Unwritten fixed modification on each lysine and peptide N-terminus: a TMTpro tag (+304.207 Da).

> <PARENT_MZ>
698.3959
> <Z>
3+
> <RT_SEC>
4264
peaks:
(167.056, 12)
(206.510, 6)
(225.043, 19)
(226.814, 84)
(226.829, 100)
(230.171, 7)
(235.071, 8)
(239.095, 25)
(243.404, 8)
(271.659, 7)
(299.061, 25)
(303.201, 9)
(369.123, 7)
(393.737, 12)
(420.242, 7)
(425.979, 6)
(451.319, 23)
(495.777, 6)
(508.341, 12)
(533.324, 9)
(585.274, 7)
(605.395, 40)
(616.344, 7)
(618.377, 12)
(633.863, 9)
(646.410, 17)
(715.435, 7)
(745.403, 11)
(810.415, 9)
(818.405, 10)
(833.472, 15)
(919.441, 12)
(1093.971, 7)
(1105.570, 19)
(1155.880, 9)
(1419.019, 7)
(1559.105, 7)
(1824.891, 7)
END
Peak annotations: 451.32 (y1+), 508.34 (y2+), 605.40 (y3+), 303.20 (y3++), 420.24 (b1+), 533.32 (b2+), 646.41 (b3+), 1105.57 (b8+), 715.44 (b4-H2O+)
Best candidate: DILSADADVVANPGK
Confidence in the match: firm, 99%
Chemical formula: C79[13C]14H155N19[15N]4O30; Calculated monoisotopic mass: 2092.1661 Da; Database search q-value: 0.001; Source protein: Aconitate hydratase A (leuC, Q6MJJ3); Taxon: Bdellovibrio bacteriovorus; Neutral mass: 2092.166 Da
Likely also present: ELAASGVMLTSDENVVR (3+, m/z 699.04): 616.34 (y5+), 618.38 (b3+), 818.41 (y7+), 833.47 (b6+)

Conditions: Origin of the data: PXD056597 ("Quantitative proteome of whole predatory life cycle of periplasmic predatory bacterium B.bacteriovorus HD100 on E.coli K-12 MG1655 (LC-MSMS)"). The analysed material came from Bdellovibrio bacteriovorus HD100. Conditions of this sample: strain: HD100 and K-12 MG1655; material: cell pellet; genotype: wild type; medium: Ca/HEPES buffer. Protein cleavage by trypsin. Measurements were performed with Orbitrap Fusion Lumos as the instrument.